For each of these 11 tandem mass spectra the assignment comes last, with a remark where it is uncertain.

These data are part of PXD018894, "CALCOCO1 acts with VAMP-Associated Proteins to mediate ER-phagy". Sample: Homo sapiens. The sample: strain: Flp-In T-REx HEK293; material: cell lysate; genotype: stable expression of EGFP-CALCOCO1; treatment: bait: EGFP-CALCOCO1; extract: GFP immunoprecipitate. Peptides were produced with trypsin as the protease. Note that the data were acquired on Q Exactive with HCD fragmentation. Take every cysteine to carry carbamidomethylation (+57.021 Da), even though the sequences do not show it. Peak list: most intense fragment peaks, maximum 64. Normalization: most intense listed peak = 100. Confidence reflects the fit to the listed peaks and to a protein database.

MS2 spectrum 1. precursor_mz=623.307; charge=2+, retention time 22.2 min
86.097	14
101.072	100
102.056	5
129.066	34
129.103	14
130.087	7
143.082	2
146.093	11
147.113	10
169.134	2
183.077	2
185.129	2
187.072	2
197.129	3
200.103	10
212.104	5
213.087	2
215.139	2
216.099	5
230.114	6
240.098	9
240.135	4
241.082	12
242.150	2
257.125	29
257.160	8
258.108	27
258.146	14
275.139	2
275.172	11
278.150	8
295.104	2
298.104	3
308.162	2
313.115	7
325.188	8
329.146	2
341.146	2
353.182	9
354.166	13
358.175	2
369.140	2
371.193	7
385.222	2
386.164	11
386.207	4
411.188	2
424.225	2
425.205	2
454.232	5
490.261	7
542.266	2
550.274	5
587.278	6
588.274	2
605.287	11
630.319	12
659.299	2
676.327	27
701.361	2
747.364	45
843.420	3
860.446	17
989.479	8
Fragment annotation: 86.097 immonium L/I, 101.072 a2+, 102.056 immonium E, 129.066 b2+, 129.103 y1-H2O+, 130.087 y1-NH3+, 143.082 int AA, 147.113 y1+, 185.129 int LA, 187.072 int AS(fo), 200.103 int AQ, 216.099 int SQ, 230.114 int QE-CO, 240.098 b3-NH3+, 257.125 b3+, 257.160 y2-H2O+, 258.108 int QE, 258.146 y2-NH3+, 275.172 y2+, 329.146 int AQE, 353.182 int QEL-H2O, 358.175 a4+, 369.140 b4-NH3+, 371.193 int QEL, 385.222 y3-H2O+, 386.164 b4+, 386.207 y3-NH3+, 490.261 y4+, 550.274 y10-H2O++, 587.278 y5-H2O+, 605.287 y5+, 659.299 y6-NH3+, 676.327 y6+, 747.364 y7+, 843.420 y8-NH3+, 860.446 y8+
Call: GAQELAAS(fo)SQQK [85%]

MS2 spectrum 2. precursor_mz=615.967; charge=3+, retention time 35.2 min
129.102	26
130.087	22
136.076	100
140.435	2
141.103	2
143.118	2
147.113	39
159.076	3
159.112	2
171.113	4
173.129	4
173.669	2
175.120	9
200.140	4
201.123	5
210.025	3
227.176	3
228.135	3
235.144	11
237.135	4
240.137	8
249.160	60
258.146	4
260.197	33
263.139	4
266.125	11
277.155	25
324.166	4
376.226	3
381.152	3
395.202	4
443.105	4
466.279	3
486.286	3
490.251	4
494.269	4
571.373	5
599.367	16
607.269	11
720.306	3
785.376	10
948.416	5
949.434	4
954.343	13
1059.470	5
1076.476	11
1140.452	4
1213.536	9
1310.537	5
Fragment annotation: 129.102 y1-H2O+, 130.087 y1-NH3+, 136.076 immonium Y, 143.118 int VA-CO, 147.113 y1+, 159.076 int AS, 171.113 int VA, 235.144 int YV-CO, 237.135 int VH, 240.137 int VAS-H2O, 249.160 a2+, 258.146 int VAS, 260.197 y2+, 263.139 int YV, 266.125 int HQ, 277.155 b2+, 324.166 int SVH, 376.226 b3+, 381.152 int HQD, 395.202 int ASVH, 490.251 y4+, 607.269 y10++, 720.306 y6+, 785.376 y14++, 948.416 y8+, 1076.476 y9+, 1213.536 y10+
Call: IYVASVHQDLS(fo)DDDIK [85%]

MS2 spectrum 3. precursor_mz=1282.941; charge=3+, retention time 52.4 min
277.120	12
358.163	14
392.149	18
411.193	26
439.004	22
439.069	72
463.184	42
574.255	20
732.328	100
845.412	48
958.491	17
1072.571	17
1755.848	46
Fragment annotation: 277.120 int FE, 358.163 int EDL, 392.149 int FED, 411.193 y3+, 463.184 b4+, 574.255 y4+, 732.328 y6+, 845.412 y7+, 958.491 y8+, 1755.848 y15+
Call: AFEDLETDDFTTATGHINLPENSQELLLGTYM(diox)TK [40%]

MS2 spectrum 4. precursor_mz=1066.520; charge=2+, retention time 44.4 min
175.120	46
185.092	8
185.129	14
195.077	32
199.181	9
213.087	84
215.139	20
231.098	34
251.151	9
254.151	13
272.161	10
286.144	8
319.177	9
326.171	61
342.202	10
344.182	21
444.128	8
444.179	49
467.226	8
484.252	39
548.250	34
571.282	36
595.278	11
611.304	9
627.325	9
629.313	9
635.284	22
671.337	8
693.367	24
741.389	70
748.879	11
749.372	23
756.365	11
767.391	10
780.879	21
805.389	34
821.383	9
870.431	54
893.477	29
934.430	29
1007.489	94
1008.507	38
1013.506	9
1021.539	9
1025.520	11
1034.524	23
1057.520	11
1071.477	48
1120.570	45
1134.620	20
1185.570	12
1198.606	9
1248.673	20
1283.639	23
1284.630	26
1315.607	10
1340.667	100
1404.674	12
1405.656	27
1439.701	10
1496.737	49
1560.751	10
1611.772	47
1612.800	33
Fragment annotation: 175.120 y1+, 213.087 b2-H2O+, 231.098 b2+, 326.171 b3-H2O+, 342.202 int LLN(deam), 344.182 b3+, 484.252 y4-CH4SO+, 548.250 y4+, 571.282 y5-CH4SO+, 611.304 b6-H2O+, 629.313 b6+, 635.284 y5+, 741.389 y7-CH4SO+, 748.879 y14-CH4SO++, 767.391 b8-H2O+, 780.879 y14++, 805.389 y7+, 870.431 y8-CH4SO+, 934.430 y8+, 1007.489 y9-CH4SO+, 1034.524 precursor-CH4SO++, 1057.520 precursor-H2O++, 1071.477 y9+, 1120.570 y10-CH4SO+, 1198.606 b11+, 1283.639 y11-CH4SO+, 1340.667 y12-CH4SO+, 1404.674 y12+, 1560.751 y14+, 1611.772 y15-CH4SO+
Call: ETLLN(deam)GVGYLHEGLSPM(ox)ER [95%]

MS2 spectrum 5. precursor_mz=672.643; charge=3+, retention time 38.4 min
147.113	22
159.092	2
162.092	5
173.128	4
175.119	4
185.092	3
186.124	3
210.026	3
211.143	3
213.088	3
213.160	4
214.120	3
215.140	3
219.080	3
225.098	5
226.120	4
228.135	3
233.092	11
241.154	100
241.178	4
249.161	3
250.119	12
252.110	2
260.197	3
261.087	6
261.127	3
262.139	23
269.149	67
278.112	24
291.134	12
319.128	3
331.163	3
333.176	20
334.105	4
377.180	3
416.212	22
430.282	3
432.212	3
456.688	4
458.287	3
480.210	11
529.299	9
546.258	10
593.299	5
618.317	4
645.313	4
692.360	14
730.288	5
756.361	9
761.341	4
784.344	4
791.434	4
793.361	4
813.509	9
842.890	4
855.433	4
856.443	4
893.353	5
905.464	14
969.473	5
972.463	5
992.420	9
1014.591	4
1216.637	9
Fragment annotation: 147.113 y1+, 186.124 int NV-CO, 214.120 int NV, 219.080 int M(ox)A, 225.098 int SH, 241.154 a2+, 250.119 int YN-CO, 252.110 int HN, 261.127 int IM(ox), 262.139 y2+, 269.149 b2+, 278.112 int YN, 333.176 y3+, 334.105 int M(ox)AD, 377.180 int NVY, 416.212 y4-CH4SO+, 432.212 b3+, 480.210 y4+, 529.299 y5-CH4SO+, 546.258 b4+, 593.299 y5+, 692.360 y6-CH4SO+, 756.361 y6+, 784.344 y13-NH3++, 791.434 y7-CH4SO+, 855.433 y7+, 856.443 y7+ iso1, 893.353 b7-NH3+, 969.473 y8+
Call: (+26)-LEYNYNSHNVYIM(ox)ADK [90%]

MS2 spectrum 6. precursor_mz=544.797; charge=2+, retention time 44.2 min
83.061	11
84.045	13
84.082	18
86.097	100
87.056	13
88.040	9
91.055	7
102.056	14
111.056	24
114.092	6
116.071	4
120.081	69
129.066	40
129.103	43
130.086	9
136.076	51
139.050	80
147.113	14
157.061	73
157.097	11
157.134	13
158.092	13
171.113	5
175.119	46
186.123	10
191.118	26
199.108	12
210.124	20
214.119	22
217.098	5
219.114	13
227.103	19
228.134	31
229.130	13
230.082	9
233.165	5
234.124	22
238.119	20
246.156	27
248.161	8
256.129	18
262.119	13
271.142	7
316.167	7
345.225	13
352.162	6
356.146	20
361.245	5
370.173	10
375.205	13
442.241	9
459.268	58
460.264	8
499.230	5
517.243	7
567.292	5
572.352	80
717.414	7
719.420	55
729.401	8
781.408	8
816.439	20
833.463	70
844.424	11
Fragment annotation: 86.097 immonium L/I, 87.056 immonium N, 120.081 immonium F, 129.066 a2+, 129.103 int GV-CO, 139.050 b2-H2O+, 157.061 b2+, 157.097 int GV, 158.092 y1-NH3+, 171.113 int VA, 175.119 y1+, 186.123 int VN-CO, 214.119 int VN, 228.134 a3+, 229.130 y2-NH3+, 234.124 int NF-CO, 238.119 b3-H2O+, 246.156 y2+, 256.129 b3+, 262.119 int NF, 271.142 int GVN, 345.225 y3+, 352.162 b4-H2O+, 370.173 b4+, 375.205 int NFL, 442.241 y4-NH3+, 459.268 y4+, 499.230 b5-H2O+, 517.243 b5+, 572.352 y5+, 719.420 y6+, 816.439 y7-NH3+, 833.463 y7+
Call: (ac)-GGVNFLNVAR [85%]

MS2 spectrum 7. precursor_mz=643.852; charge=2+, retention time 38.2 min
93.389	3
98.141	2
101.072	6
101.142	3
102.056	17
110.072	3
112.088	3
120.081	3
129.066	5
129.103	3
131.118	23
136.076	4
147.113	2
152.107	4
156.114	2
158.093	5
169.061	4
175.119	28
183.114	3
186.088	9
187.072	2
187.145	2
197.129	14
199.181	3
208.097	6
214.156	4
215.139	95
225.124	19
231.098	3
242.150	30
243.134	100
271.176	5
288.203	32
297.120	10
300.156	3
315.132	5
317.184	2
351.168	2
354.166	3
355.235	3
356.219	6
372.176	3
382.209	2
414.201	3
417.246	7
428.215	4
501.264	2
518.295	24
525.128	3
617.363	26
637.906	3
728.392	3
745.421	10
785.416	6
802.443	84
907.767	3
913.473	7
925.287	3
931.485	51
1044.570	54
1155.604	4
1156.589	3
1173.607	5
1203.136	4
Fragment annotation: 101.072 immonium Q, 102.056 immonium E, 112.088 immonium R-NH3, 158.093 y1-NH3+, 169.061 int EG-H2O, 175.119 y1+, 186.088 int GQ, 187.072 int EG, 215.139 a2+, 225.124 b2-H2O+, 231.098 int TE, 243.134 b2+, 271.176 y2-NH3+, 288.203 y2+, 297.120 int EGQ-H2O, 300.156 int LEG, 315.132 int EGQ, 354.166 int Q(deam)LE-H2O, 356.219 b3+, 372.176 int Q(deam)LE, 414.201 int EGQV, 417.246 y3+, 428.215 int LEGQ, 501.264 y4-NH3+, 518.295 y4+, 617.363 y5+, 728.392 y6-NH3+, 745.421 y6+, 785.416 y7-NH3+, 802.443 y7+, 913.473 y8-H2O+, 931.485 y8+, 1044.570 y9+, 1155.604 y10-H2O+, 1156.589 y10-NH3+, 1173.607 y10+
Call: LQ(deam)LEGQVTELR [99%]

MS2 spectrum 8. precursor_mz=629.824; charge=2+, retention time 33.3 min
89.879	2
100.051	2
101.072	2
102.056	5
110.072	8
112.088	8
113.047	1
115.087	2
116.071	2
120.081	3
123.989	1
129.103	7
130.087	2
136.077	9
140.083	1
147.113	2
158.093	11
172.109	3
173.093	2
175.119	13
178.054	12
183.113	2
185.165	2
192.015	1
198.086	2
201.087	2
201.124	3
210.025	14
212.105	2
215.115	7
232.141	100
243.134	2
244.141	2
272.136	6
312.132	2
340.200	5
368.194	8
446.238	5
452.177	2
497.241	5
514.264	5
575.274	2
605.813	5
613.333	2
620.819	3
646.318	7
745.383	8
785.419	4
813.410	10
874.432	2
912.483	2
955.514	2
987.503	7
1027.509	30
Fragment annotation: nothing assigned
Call: unassigned

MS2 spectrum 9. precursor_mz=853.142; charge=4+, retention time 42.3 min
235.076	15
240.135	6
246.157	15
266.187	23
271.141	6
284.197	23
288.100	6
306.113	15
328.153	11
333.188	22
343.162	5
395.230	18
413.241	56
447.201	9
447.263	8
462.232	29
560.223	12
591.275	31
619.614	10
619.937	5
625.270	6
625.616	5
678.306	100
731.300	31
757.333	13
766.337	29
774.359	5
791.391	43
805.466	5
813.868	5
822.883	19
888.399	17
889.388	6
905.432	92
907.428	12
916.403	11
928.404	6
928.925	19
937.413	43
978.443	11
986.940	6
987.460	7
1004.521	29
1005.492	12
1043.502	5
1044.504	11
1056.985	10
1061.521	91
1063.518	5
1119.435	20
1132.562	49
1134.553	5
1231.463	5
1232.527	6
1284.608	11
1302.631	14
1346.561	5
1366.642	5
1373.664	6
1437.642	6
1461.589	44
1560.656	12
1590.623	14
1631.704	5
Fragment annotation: 235.076 int SM(ox), 246.157 y2+, 266.187 b2-H2O+, 271.141 int GVN, 284.197 b2+, 288.100 int ASM(ox)-H2O, 306.113 int ASM(ox), 333.188 y3+, 343.162 int DIN, 395.230 b3-H2O+, 413.241 b3+, 462.232 y4+, 591.275 y5+, 625.270 b17+++, 678.306 y6+, 757.333 b14-H2O++, 766.337 b14++, 774.359 y7-NH3+, 791.391 y7+, 813.868 b15-H2O++, 822.883 b15++, 888.399 y8-NH3+, 905.432 y8+, 928.404 b17-H2O++, 937.413 b17++, 978.443 b18-NH3++, 986.940 b18++, 1043.502 y10-H2O+, 1044.504 y10-NH3+, 1056.985 b20-H2O++, 1061.521 y10+, 1132.562 y11+, 1302.631 y13-CH4SO+, 1366.642 y13+, 1373.664 y14-CH4SO+
Call: (ac)-LKEPGGGSFRDDDDINDVASM(ox)AGVNLSEESAR [85%]

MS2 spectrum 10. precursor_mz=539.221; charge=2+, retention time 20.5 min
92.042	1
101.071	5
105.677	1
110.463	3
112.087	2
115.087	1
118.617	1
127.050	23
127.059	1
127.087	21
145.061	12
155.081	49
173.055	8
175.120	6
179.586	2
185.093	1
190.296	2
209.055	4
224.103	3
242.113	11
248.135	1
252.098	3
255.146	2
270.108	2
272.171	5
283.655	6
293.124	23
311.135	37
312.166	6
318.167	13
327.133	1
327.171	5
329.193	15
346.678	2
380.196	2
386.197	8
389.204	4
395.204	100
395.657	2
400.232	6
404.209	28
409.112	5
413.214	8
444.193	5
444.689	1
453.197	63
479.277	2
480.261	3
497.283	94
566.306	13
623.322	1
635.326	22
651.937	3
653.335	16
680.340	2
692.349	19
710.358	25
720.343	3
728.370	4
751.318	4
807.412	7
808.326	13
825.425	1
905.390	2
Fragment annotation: 112.087 immonium R-NH3, 127.087 int PG-CO, 145.061 a2+, 155.081 int PG, 173.055 b2+, 175.120 y1+, 242.113 a3+, 252.098 b3-H2O+, 255.146 y2-NH3+, 270.108 b3+, 272.171 y2+, 283.655 y6-H3PO4++, 312.166 y3-NH3+, 327.133 b4+, 327.171 y7-H3PO4++, 329.193 y3+, 400.232 y4+, 404.209 y9-H3PO4++, 409.112 int PGSS(ph), 444.193 y9-H2O++, 444.689 y9-NH3++, 453.197 y9++, 480.261 y5-NH3+, 497.283 y5+, 566.306 y6-H3PO4+, 653.335 y7-H3PO4+, 710.358 y8-H3PO4+, 751.318 y7+, 807.412 y9-H3PO4+, 808.326 y8+, 905.390 y9+
Call: GDPGSS(ph)PAGPR [99%]

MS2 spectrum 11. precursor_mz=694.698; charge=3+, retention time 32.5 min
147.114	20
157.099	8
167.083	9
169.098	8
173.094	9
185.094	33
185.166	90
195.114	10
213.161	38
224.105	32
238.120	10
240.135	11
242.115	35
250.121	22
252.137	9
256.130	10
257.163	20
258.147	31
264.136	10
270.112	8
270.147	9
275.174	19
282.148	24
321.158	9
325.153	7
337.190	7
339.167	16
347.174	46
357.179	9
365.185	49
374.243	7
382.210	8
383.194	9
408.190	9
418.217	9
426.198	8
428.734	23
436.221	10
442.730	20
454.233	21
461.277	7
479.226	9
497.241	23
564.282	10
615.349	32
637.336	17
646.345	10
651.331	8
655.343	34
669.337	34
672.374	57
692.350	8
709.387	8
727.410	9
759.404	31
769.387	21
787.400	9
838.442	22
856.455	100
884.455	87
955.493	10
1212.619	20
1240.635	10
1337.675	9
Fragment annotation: 147.114 y1+, 157.099 int PS-CO, 167.083 int PS-H2O, 169.098 int AP, 173.094 int TA, 185.094 int PS, 185.166 a2+, 195.114 int PP, 213.161 b2+, 224.105 int PGS-H2O, 242.115 int PGS, 252.137 int TAP-H2O, 257.163 y2-H2O+, 258.147 y2-NH3+, 264.136 int PPS-H2O, 270.112 int PS(fo)G, 270.147 int TAP, 275.174 y2+, 282.148 int PPS, 357.179 int PSTA, 374.243 y3+, 383.194 int PPST, 442.730 y9++, 454.233 int PPSTA, 461.277 y4+, 615.349 y6+, 655.343 y7-NH3+, 669.337 y14++, 672.374 y7+, 727.410 b8-H2O+, 769.387 y8-H2O+, 787.400 y8+, 884.455 y9+, 955.493 y10+, 1240.635 y13+, 1337.675 y14+
Call: LVSTATTAPPSTAPS(fo)GPGSVQK [70%]; alternatively LVSTATTAPPS(fo)TAPSGPGSVQK [10%]